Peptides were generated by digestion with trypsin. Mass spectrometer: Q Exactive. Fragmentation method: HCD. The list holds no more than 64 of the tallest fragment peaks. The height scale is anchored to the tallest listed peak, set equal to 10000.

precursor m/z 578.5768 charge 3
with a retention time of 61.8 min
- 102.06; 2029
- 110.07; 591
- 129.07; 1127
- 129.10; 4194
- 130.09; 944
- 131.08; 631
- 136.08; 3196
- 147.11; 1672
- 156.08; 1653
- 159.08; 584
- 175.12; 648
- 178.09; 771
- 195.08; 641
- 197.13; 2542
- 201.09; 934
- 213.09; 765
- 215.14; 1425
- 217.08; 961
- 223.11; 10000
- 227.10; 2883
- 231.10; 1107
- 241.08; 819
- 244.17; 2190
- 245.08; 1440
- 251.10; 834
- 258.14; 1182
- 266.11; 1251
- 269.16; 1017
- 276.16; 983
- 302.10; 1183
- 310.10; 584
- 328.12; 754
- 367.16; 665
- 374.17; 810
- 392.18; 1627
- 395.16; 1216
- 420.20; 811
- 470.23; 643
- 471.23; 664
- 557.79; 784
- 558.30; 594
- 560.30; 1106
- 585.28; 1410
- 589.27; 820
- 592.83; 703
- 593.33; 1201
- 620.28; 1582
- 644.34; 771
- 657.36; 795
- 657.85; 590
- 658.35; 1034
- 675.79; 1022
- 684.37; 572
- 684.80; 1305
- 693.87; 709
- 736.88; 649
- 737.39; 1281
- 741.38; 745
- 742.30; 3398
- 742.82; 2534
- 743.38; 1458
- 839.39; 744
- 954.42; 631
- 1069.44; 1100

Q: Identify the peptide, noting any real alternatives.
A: SYDEGLDDYRDEEK
Reliability: very high, 99%
Other possibilities: n/a

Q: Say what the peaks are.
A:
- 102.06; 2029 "imm E"
- 110.07; 591 "?"
- 129.07; 1127 "?"
- 129.10; 4194 "y1-H2O"
- 130.09; 944 "y1-NH3"
- 131.08; 631 "?"
- 136.08; 3196 "imm Y"
- 147.11; 1672 "y1"
- 156.08; 1653 "?"
- 159.08; 584 "?"
- 175.12; 648 "?"
- 178.09; 771 "?"
- 195.08; 641 "?"
- 197.13; 2542 "?"
- 201.09; 934 "?"
- 213.09; 765 "?"
- 215.14; 1425 "?"
- 217.08; 961 "?"
- 223.11; 10000 "a2"
- 227.10; 2883 "?"
- 231.10; 1107 "?"
- 241.08; 819 "?"
- 244.17; 2190 "?"
- 245.08; 1440 "?"
- 251.10; 834 "b2"
- 258.14; 1182 "y2-H2O"
- 266.11; 1251 "?"
- 269.16; 1017 "?"
- 276.16; 983 "y2"
- 302.10; 1183 "DEG internal"
- 310.10; 584 "?"
- 328.12; 754 "?"
- 367.16; 665 "?"
- 374.17; 810 "?"
- 392.18; 1627 "?"
- 395.16; 1216 "?"
- 420.20; 811 "y6²⁺"
- 470.23; 643 "?"
- 471.23; 664 "?"
- 557.79; 784 "?"
- 558.30; 594 "?"
- 560.30; 1106 "?"
- 585.28; 1410 "?"
- 589.27; 820 "?"
- 592.83; 703 "?"
- 593.33; 1201 "?"
- 620.28; 1582 "y10²⁺"
- 644.34; 771 "?"
- 657.36; 795 "?"
- 657.85; 590 "?"
- 658.35; 1034 "?"
- 675.79; 1022 "y11-H2O²⁺"
- 684.37; 572 "?"
- 684.80; 1305 "y11²⁺"
- 693.87; 709 "?"
- 736.88; 649 "?"
- 737.39; 1281 "?"
- 741.38; 745 "?"
- 742.30; 3398 "?"
- 742.82; 2534 "?"
- 743.38; 1458 "?"
- 839.39; 744 "y6"
- 954.42; 631 "y7"
- 1069.44; 1100 "y8"

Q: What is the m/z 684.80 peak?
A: Assignment for m/z 684.80: y11²⁺, i.e. the last 11 residues (EGLDDYRDEEK), charge 2+.

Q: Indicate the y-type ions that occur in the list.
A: y1, y2, y6, y7, y8, y10 and y11.

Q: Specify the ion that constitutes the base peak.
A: Ion a2 is the peak at m/z 223.11: the first 2 residues (SY), charge 1+, minus CO.

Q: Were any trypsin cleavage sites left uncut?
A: The chain stayed uncut after R10, which makes 1.